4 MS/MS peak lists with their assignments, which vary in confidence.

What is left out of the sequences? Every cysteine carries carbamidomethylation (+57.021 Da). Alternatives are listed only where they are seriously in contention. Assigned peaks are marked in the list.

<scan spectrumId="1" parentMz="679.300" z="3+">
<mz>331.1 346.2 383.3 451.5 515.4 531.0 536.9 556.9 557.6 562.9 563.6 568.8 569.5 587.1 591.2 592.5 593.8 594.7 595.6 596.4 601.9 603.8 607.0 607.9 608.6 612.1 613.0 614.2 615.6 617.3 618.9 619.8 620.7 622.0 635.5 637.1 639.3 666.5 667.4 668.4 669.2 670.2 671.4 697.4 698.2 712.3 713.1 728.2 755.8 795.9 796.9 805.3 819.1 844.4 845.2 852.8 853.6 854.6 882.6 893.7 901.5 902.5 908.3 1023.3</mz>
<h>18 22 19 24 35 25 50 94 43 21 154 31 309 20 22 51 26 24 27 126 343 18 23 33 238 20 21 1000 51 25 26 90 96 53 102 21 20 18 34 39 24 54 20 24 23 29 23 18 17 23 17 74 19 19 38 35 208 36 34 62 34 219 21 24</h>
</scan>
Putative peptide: unassigned

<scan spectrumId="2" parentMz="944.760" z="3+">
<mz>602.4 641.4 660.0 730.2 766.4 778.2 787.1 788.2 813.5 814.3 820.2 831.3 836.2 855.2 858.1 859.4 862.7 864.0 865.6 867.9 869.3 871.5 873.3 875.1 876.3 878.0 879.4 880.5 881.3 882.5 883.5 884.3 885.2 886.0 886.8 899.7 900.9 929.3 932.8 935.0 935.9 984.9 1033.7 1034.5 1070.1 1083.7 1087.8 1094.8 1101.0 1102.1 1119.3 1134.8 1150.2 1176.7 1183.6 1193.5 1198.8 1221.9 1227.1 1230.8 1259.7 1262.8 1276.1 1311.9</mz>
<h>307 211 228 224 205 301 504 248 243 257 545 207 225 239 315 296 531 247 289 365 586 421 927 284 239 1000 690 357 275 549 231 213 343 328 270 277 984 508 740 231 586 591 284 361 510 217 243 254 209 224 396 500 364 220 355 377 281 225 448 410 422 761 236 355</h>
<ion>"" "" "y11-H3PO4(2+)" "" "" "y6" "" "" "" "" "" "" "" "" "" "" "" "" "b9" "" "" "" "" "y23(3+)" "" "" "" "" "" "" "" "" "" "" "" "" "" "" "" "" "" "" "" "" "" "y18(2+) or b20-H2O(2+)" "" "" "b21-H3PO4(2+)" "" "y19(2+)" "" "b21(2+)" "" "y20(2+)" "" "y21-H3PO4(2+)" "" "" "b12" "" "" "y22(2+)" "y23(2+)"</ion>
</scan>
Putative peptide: PLAGQEAVVDLHADDSRIS(ph)EDETER 95%
Modified residues: phosphorylation on S19 | Bond coverage: 8 of 24

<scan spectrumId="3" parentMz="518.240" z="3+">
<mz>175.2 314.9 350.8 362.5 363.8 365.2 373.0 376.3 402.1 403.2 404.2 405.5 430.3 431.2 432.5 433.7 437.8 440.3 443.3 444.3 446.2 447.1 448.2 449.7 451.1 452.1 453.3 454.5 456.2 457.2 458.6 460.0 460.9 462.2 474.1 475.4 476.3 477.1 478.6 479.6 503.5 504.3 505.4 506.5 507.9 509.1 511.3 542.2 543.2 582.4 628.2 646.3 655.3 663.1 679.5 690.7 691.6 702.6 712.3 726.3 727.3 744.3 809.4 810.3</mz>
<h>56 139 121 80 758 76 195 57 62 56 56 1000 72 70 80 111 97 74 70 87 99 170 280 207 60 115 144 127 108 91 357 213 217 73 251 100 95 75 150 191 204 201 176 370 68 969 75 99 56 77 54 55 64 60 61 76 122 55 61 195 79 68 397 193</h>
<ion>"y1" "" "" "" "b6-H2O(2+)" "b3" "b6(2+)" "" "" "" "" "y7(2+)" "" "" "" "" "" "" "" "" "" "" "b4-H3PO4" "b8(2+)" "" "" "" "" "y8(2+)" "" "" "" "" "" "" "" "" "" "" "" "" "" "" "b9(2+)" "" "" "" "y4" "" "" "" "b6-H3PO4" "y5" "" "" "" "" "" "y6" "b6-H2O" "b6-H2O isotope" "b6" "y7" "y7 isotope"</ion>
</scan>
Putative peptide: RAHT(ph)PTPGIYM(ox)GR 98%
Modified residues: phosphorylation on T4 and oxidation on M11 | Bond coverage: 7 of 12

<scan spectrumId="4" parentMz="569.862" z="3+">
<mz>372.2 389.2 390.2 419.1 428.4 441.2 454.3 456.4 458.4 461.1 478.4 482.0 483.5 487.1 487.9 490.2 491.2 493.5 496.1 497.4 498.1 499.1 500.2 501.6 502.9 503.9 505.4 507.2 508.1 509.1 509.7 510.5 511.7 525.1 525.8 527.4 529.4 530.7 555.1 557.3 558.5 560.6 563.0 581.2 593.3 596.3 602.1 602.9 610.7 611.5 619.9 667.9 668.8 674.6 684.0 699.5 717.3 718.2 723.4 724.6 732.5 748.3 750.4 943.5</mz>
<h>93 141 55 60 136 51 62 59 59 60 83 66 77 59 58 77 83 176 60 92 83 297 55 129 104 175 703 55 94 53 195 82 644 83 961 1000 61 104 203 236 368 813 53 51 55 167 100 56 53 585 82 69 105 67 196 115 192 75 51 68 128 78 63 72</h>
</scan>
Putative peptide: no confident match

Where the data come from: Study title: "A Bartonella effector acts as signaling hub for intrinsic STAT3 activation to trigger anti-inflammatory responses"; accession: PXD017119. The sample comes from Mus musculus. Mouse dendritic-like JAWS II cells were induced to express GFP-fused Bartonella henselae effector BepD constructs. Phosphoproteomics was used to identify signaling changes, including STAT3 stimulation. Instrument = LTQ Orbitrap Elite. MS2 resolution: low (0.5 m/z tolerance).